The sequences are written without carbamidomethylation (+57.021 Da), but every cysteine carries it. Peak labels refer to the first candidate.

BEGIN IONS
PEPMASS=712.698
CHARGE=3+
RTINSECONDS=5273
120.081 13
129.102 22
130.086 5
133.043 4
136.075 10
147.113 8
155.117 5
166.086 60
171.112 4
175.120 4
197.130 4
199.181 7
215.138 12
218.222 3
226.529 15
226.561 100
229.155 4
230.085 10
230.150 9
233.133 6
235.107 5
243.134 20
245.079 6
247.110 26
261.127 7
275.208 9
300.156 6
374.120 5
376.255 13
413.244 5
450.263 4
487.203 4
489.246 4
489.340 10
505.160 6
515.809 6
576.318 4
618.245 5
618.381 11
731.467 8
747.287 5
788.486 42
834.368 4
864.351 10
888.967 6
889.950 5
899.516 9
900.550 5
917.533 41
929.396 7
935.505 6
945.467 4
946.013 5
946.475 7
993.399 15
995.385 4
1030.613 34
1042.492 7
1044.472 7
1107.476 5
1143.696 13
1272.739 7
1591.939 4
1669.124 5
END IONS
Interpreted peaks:
147.113 → y1+
275.208 → y2+
376.255 → y3+
489.340 → y4+
618.381 → y5+
731.467 → y6+
788.486 → y7+
917.533 → y8+
1030.613 → y9+
515.809 → y9++
1143.696 → y10+
1272.739 → y11+
247.110 → b2+
864.351 → b7+
993.399 → b8+
129.102 → y1-H2O+
130.086 → y1-NH3+
899.516 → y8-H2O+
450.263 → y8-H2O++
929.396 → b8-CH4SO+
300.156 → int LEG
374.120 → int DEE
487.203 → int DEEL
505.160 → int EMDE
First choice: VM[+15.9949]LEMDEELLEGIEITKK
Probability: 0.99
Competing matches: none in contention
Chemical formula: C92H158N20O33S2; Calculated monoisotopic mass: 2135.0742 Da; Matched intensity: 44%; Cleavages seen: 12 of 17; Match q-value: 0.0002; Taxon: Fervidobacterium changbaicum; Measured neutral mass: 2135.072 Da

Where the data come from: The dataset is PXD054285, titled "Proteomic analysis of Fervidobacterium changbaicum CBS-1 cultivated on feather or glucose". Organism(s): Fervidobacterium changbaicum. Recorded for this sample: strain: CBS-1; genome: CP026721. The proteins underwent trypsin digestion. Acquired on Orbitrap Exploris 480.